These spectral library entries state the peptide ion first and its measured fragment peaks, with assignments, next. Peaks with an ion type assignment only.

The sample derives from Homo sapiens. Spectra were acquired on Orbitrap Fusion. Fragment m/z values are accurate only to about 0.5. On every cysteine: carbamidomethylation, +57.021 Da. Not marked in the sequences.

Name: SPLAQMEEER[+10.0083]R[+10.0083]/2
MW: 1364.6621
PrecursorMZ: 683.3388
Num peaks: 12
157.10 35 a2
167.07 26 b2-H2O or y1-H2O
185.17 100 y1 or b2
280.24 24 b3-H2O
298.18 29 b3
351.24 26 y2 or b4-H2O
369.25 19 b4
480.32 17 y3
639.99 32 y10++
674.55 42 precursor-H2O++
1068.44 16 y8
1164.53 52 b10-NH3 or y9-NH3
ID confidence: very high, 99%